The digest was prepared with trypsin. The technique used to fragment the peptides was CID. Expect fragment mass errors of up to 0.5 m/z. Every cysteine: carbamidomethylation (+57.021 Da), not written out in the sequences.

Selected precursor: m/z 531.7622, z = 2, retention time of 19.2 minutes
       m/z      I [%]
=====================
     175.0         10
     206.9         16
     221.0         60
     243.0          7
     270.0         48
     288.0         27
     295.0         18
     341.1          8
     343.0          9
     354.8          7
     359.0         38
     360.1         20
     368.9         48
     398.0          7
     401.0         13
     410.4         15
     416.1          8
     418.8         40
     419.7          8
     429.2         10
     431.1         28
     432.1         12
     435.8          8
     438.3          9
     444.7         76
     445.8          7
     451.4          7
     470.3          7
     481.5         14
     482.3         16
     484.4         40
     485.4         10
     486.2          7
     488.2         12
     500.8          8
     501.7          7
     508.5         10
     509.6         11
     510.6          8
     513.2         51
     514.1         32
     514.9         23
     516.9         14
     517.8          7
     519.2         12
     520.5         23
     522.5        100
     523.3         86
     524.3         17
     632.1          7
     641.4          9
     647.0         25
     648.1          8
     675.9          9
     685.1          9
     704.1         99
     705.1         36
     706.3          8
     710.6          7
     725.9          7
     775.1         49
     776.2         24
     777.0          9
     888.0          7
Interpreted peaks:
431.1  y4
647.0  y6 +DT
704.1  y7 +G
775.1  y8 +A
444.7  y9 2+ +L
488.2  y10 2+ +S
288.0  b3 +SSL
359.0  b4 +A
416.1  b5 +G
632.1  b7 +DT
343.0  y3-NH3
270.0  b3-H2O
341.1  b4-H2O
398.0  b5-H2O
685.1  b8-H2O
175.0  y1 or b2
522.5  precursor-H2O 2+
648.1  y6 iso1
705.1  y7 iso1
776.2  y8 iso1
Putative peptide: SSLAGDTANAR
Confidence in the match: 0.99
Modified residues: none; Precursor mass error: -0.3 ppm; Intensity explained: 45%; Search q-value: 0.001; Order not shown by the fragments: D6-T7, A8-R11